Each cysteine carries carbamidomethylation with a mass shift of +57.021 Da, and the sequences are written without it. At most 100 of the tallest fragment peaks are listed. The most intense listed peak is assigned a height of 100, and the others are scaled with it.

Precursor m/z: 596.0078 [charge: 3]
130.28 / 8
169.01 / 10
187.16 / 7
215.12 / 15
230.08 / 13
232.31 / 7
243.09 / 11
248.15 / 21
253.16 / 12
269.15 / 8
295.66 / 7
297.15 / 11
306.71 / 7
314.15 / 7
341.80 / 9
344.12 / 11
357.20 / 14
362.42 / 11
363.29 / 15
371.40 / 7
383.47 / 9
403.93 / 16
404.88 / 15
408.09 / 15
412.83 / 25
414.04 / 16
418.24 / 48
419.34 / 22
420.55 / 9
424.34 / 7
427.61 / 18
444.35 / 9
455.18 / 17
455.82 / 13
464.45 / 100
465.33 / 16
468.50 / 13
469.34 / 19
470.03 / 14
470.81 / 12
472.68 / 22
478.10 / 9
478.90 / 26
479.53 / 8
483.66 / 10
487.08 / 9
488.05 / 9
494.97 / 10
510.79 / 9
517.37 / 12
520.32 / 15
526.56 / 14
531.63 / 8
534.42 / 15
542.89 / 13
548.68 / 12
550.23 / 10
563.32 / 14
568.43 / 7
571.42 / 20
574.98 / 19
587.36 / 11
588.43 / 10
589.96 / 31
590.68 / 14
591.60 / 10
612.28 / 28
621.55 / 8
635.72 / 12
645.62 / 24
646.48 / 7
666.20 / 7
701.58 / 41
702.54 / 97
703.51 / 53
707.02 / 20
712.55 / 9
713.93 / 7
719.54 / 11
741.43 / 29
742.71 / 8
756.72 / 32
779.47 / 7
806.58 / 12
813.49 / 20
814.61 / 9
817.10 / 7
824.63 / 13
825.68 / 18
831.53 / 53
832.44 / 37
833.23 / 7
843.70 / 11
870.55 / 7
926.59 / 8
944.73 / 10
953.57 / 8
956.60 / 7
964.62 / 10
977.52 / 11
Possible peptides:
* LRKVDETLEGGAVGLTK: 0.99
Mods: none; Calculated mass: 1784.9996 Da; Mass error: +1.1 ppm; Explained intensity: 30%; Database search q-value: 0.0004; Source protein: Small ribosomal subunit protein uS2 (rpsB, A9W4G3); Organism: Methylorubrum extorquens; Measured neutral mass: 1785.002 Da; Order taken from the database: L1-D5, G10-A12, G14-L15, T16-K17
Peak labels: 248.15: y2; 418.24: y4; 517.37: y5; 702.54: y8; 831.53: y9; 472.68: y10 2+; 612.28: b5; 306.71: b5 2+; 741.43: b6; 371.40: b6 2+; 542.89: b9 2+; 926.59: y10-H2O; 253.16: b2-NH3; 571.42: b10 2+ or y6-NH3; 645.62: y13 2+ or y7; 589.96: prec-H2O 3+; 703.51: y8 isotope

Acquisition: The sample analysed here came from Methylorubrum extorquens PA1. Sample conditions: strain: PA1; material: bacterial cells. The sample was digested using trypsin. MS instrument: Orbitrap Fusion | fragmentation: HCD. Fragment masses are of low resolution, good to about 0.5 m/z.